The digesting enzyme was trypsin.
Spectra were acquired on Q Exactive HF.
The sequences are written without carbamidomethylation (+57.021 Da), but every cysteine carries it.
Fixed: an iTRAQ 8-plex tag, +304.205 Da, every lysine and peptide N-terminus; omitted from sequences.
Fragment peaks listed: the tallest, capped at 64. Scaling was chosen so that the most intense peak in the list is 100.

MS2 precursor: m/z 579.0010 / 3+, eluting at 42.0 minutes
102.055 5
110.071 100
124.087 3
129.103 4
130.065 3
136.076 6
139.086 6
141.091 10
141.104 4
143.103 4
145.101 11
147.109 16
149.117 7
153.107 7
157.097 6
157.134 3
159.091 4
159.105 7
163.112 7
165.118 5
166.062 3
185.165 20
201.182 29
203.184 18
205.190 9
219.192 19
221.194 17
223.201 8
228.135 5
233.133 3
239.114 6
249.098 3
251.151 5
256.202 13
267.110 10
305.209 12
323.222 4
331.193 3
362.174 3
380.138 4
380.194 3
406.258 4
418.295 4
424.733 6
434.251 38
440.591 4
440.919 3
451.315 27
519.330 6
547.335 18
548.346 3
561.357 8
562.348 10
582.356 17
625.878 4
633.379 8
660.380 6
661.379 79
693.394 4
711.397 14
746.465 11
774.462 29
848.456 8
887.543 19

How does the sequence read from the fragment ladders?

The 3+ precursor at m/z 579.0010 corresponds to a neutral mass of 1733.981 Da.

y series, C-terminal end first, starting from the mass of water plus a proton (19.018):
y1 451.315: +432.297 = K(+304.21)
y2 582.356: +131.041 = M
y3 711.397: +129.041 = E
y4 848.456: +137.059 = H
From the final y ion to the whole peptide (MH+): 886.53 = residues not identified by this step

b series from the N-terminal end, starting value H+ (1.007):
b1 434.251: +433.244 = E with the terminal +304.21
b2 547.335: +113.084 = L/I
b3 661.379: +114.044 = N
b4 774.462: +113.083 = L/I
b5 887.543: +113.081 = L/I

The assignment is ELNILHEMK, and calculation gives its mass as 1733.996 Da. Note that the steps do not separate L from I.

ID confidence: 0.99
Matched peaks: 451.32 [y1+], 582.36 [y2+], 711.40 [y3+], 848.46 [y4+], 424.73 [y4++], 434.25 [b1+], 547.34 [b2+], 661.38 [b3+], 774.46 [b4+], 887.54 [b5+], 693.39 [y3-H2O+], 406.26 [a1+], 633.38 [a3+], 746.47 [a4+], 228.14 [int. LN], 239.11 [int. HE-CO], 249.10 [int. HE-H2O], 251.15 [int. LH], 267.11 [int. HE], 380.19 [int. LHE], 102.06 [imm E], 110.07 [imm H], 305.21 [cleaved tag]